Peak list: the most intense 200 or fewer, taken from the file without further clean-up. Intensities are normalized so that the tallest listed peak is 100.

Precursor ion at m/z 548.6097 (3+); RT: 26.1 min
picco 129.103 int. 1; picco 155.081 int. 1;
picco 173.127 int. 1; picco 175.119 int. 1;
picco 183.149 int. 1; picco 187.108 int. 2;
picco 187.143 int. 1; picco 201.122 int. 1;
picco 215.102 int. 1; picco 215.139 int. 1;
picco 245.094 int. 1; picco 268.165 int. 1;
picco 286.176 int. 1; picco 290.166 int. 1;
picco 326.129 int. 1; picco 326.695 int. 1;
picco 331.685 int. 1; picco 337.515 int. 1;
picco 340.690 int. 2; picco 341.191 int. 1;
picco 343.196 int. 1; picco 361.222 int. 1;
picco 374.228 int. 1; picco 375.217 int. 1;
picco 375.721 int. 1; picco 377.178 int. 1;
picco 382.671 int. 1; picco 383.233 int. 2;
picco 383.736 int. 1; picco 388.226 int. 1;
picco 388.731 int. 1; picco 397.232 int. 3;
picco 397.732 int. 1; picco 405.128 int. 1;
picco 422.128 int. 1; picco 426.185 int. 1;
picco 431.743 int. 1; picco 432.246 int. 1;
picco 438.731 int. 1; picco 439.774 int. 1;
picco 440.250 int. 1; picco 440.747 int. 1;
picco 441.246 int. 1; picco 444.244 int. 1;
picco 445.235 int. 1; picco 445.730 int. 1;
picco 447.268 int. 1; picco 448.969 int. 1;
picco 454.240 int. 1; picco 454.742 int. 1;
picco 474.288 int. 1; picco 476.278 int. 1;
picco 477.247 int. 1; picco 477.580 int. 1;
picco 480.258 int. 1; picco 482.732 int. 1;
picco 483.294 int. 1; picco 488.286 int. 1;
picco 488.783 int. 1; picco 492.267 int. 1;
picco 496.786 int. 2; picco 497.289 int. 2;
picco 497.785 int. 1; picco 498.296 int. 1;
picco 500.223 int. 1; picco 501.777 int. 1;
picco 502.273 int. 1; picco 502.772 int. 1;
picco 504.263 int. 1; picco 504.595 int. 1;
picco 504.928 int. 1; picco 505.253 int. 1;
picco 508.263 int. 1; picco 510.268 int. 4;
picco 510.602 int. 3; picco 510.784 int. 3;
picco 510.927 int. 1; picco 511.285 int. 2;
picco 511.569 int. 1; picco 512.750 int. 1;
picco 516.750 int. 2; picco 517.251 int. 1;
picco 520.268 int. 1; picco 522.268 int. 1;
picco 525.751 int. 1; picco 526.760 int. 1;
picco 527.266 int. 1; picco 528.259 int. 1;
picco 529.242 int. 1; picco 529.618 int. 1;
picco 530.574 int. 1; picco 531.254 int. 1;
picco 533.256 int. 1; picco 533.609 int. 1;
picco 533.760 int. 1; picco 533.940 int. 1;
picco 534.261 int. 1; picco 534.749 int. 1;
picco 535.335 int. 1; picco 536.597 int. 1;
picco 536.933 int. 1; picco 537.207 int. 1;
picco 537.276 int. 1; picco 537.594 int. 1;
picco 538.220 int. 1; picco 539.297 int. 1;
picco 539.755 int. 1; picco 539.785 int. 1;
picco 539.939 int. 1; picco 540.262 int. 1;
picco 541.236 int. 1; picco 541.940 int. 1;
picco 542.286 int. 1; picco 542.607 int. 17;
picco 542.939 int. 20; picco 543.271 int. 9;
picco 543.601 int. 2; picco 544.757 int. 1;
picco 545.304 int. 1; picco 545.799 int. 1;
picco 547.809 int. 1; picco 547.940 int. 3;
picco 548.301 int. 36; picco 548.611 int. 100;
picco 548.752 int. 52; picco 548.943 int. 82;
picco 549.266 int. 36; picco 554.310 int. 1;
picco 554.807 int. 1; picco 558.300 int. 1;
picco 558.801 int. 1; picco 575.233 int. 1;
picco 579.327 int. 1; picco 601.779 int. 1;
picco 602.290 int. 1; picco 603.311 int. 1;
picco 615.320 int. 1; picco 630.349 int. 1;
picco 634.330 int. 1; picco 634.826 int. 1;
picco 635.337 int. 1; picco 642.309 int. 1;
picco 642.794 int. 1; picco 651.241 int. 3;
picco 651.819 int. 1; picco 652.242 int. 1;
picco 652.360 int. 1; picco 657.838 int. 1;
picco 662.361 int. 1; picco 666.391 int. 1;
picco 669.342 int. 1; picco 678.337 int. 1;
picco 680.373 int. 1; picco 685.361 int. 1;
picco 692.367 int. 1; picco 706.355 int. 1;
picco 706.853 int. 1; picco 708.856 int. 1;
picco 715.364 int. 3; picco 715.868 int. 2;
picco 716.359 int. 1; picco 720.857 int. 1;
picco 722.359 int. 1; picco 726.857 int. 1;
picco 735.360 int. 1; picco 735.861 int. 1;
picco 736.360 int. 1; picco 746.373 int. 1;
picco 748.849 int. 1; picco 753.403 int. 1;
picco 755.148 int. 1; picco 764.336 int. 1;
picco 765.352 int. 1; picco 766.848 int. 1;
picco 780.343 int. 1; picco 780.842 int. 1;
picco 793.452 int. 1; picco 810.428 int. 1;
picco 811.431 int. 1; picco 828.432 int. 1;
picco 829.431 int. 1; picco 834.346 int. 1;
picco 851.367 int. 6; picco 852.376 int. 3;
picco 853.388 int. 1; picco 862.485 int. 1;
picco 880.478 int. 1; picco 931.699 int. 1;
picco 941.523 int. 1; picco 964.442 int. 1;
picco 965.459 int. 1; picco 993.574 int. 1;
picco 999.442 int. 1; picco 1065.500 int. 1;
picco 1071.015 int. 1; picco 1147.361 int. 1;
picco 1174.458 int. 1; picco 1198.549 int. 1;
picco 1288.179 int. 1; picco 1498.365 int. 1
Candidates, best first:
  DVKVHTISLNC[+57.0215]SDR (almost certain)
Mods: carbamidomethylation on C11 | Calculated monoisotopic mass: 1642.8097 Da | Precursor error: -1.5 ppm | Intensity explained: 62% | Order taken from the database: S12-D13
Interpreted peaks: internal IS-CO at 173.127, y1 at 175.119, a2 at 187.108, internal TI-CO at 187.143, internal IS at 201.122, b2 at 215.102, internal TI at 215.139, b5^2+ at 290.166, y5^2+ at 326.129, b6-H2O^2+ at 331.685, b6^2+ at 340.690, b6^2+ isotope at 341.191, b3 at 343.196, y3 at 377.178, y6^2+ at 382.671, b7-H2O^2+ at 388.226, b7-H2O^2+ isotope at 388.731, b7^2+ at 397.232, b7^2+ isotope at 397.732, y7^2+ at 426.185, b8-H2O^2+ at 431.743, b8-H2O^2+ isotope at 432.246, b8^2+ at 440.747, b8^2+ isotope at 441.246, y12^3+ at 477.247, y12^3+ isotope at 477.580, y8^2+ at 482.732, b9-H2O^2+ at 488.286, b9^2+ at 497.289, y13^3+ at 510.268, y13^3+ isotope at 510.602, y9^2+ at 533.256, y9^2+ isotope at 533.760, y9^2+ 2nd isotope at 534.261, y4 at 537.207, parent-H2O^3+ at 542.607, parent-NH3^3+ at 542.939, parent-NH3^3+ isotope at 543.271, parent-NH3^3+ 2nd isotope at 543.601, b10-H2O^2+ at 545.304, b10-NH3^2+ at 545.799, parent^3+ at 548.611, parent^3+ isotope at 548.943, b10^2+ at 554.310, b10^2+ isotope at 554.807, b5 at 579.327, y10^2+ at 601.779, b11^2+ at 634.330, b11^2+ isotope at 634.826, y11-H2O^2+ at 642.309, y11-NH3^2+ at 642.794, y5 at 651.241, y5 isotope at 652.242, b6-H2O at 662.361, b6 at 680.373, y12-H2O^2+ at 706.355, y12-H2O^2+ isotope at 706.853, y12^2+ at 715.364, y12^2+ isotope at 715.868, b13^2+ at 735.360, b13^2+ isotope at 735.861, b13^2+ 2nd isotope at 736.360, y6 at 764.336, b7 at 793.452, y7-NH3 at 834.346, y7 at 851.367, y7 isotope at 852.376, b8-H2O at 862.485, b8 at 880.478, y8 at 964.442, b9 at 993.574, y9 at 1065.500

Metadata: Fragmentation was carried out by HCD. Source: synthetic peptides.